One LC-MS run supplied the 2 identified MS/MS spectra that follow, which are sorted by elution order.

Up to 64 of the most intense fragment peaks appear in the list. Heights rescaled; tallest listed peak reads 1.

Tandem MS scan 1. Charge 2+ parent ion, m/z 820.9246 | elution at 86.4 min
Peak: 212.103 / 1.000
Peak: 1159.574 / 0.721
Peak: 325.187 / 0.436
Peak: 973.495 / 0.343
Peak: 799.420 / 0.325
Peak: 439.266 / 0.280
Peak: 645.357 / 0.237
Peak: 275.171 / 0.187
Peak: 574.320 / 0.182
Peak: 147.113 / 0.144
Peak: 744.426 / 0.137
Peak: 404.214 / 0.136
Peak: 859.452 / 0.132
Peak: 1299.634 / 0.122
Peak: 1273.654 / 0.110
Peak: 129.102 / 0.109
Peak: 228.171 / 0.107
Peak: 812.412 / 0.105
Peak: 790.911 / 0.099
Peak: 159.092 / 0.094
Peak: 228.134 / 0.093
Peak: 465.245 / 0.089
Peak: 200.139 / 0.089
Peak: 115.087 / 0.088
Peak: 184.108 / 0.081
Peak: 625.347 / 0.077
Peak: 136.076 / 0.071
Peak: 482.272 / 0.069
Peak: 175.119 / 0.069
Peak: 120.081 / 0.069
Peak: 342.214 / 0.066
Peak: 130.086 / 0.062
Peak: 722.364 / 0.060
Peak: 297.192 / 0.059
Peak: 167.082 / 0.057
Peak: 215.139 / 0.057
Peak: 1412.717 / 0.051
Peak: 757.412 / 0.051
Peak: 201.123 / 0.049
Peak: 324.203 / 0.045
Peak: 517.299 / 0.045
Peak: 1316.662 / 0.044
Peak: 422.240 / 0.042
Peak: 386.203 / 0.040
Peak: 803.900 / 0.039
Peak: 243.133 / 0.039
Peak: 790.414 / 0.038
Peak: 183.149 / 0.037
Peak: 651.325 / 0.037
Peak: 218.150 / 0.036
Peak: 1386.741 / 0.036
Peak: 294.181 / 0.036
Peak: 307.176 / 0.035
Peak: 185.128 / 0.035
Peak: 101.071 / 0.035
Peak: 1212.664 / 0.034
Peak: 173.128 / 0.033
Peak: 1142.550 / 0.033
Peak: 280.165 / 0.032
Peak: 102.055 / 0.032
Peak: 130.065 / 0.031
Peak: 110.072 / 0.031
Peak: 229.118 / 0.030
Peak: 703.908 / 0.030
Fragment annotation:
147.113 y1 +K
218.150 y2 +A
275.171 y3 +G
404.214 y4 +E
517.299 y5 +L
574.320 y6 +G
645.357 y7 +A
744.426 y8 +V
859.452 y9 +D
973.495 y10 +N
1159.574 y11 +W
1316.662 y12 +R[Deamidated]
212.103 b2 +PN
325.187 b3 +I
482.272 b4 +R[Deamidated]
129.102 y1-18
130.086 y1-17
200.139 y2-18
201.123 y2-17
386.203 y4-18
1142.550 y11-17
1299.634 y12-17
1412.717 y13-17
307.176 b3-18
465.245 b4-17
651.325 b5-17
184.108 a2
297.192 a3
812.412 p-17^2
215.139 LE-28 internal
228.134 NI internal
243.133 LE internal
102.055 immonium E
159.092 immonium W
Sequence: PNIR[Deamidated]WNDVAGLEGAK - 99%
Precursor mass error: +1.7 ppm | Intensity explained: 71% | From protein: Vacuolar protein sorting-associated protein 4A (VPS4A, Q9UN37) | Protein's organism: Homo sapiens

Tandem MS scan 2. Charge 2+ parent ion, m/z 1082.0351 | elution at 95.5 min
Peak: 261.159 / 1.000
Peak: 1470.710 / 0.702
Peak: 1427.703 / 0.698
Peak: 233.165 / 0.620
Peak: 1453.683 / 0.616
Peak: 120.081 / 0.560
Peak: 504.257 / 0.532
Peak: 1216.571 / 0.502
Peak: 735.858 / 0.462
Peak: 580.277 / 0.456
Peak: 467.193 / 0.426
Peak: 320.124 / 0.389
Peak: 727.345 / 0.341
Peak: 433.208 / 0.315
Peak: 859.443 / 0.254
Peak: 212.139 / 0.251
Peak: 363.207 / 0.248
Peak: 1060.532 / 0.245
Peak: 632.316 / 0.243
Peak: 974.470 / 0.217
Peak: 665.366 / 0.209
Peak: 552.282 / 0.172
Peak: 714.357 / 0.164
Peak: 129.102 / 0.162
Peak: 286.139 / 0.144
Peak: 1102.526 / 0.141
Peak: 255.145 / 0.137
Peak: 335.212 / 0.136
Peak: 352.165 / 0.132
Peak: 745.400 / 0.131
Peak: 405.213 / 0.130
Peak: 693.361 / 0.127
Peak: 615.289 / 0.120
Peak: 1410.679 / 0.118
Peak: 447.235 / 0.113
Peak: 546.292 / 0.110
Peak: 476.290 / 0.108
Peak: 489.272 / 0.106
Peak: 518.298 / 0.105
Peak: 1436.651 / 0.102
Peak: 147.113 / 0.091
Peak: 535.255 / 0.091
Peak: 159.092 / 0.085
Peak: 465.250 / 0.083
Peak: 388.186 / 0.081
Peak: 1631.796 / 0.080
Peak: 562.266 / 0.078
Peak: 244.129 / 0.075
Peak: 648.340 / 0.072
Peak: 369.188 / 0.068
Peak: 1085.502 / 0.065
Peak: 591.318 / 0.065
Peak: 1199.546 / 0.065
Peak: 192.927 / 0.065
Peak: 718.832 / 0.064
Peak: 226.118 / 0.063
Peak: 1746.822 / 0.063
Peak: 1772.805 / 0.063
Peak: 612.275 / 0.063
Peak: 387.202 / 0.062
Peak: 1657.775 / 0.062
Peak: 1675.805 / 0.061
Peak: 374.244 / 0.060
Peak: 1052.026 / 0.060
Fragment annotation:
147.113 y1 +K
447.235 y3 +WN
504.257 y4 +G
632.316 y5 +Q
745.400 y6 +L
859.443 y7 +N
974.470 y8 +D
1102.526 y9 +Q
1216.571 y10 +N
1470.710 y12 +PR[Deamidated]
735.858 y12^2
261.159 b2 +FL
374.244 b3 +I
489.272 b4 +D
546.292 b5 +G
693.361 b6 +F
129.102 y1-18
244.129 y2-17
615.289 y5-17
1085.502 y9-17
1199.546 y10-17
1453.683 y12-17
727.345 y12-17^2
1657.775 y14-17
1772.805 y15-17
233.165 a2
518.298 a5
665.366 a6
255.145 PR[Deamidated] internal
286.139 IDG internal
320.124 DGF internal
369.188 PR[Deamidated]N internal
433.208 IDGF internal
612.275 PR[Deamidated]NQD internal
120.081 immonium F
159.092 immonium W
Sequence: FLIDGFPR[Deamidated]NQDNLQGWNK - 99%
Precursor mass error: +0.5 ppm | Intensity explained: 67% | From protein: UMP-CMP kinase (CMPK1, P30085) | Protein's organism: Homo sapiens

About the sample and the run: The sample derives from Homo sapiens. Swab saliva lysed in SDC buffer, digested with trypsin/LysC, cleaned on SDB-RPS StageTips; optional basic reversed-phase fractionation into 8 fractions; 100-min gradient, EASY-nLC 1000, Q Exactive HF. The protein sample was treated with trypsin for digestion. Precursor fragmentation: HCD.